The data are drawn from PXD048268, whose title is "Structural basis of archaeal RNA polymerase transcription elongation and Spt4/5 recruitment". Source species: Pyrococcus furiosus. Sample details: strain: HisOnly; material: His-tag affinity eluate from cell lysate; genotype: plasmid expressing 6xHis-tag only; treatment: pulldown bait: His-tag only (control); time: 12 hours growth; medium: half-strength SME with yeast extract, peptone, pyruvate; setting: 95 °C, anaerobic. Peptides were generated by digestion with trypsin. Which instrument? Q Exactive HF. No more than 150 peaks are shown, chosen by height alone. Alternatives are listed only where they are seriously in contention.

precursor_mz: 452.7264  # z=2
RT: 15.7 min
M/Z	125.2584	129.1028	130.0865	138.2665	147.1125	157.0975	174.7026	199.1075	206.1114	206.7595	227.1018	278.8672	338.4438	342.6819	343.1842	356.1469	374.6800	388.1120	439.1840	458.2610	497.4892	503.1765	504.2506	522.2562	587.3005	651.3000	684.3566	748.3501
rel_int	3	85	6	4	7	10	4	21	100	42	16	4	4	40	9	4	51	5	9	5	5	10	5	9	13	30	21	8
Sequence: GVPEEM(+15.99)VK (99%)
Chemical formula: C38H65N9O14S
Calculated mass: 903.4372 Da
Mass error: +1.2 ppm
Backbone bonds with an ion: 4 of 7
Source protein: Membrane-bound hydrogenase subunit beta (mbhK, Q8U0Z7)
Residues: 153-160
Taxon: Pyrococcus furiosus
Labelled peaks: [(129.1028, "a2"), (130.0865, "y1-NH3"), (147.1125, "y1"), (157.0975, "b2"), (199.1075, "internal PE-CO"), (227.1018, "internal PE"), (342.6819, "y6-CH4SO(2+)"), (343.1842, "y6-CH4SO(2+) 13C"), (356.1469, "internal PEE"), (374.6800, "y6(2+)"), (458.2610, "y4-CH4SO"), (503.1765, "internal PEEM(+15.99)"), (504.2506, "y4-H2O"), (522.2562, "y4"), (587.3005, "y5-CH4SO"), (651.3000, "y5"), (684.3566, "y6-CH4SO"), (748.3501, "y6")]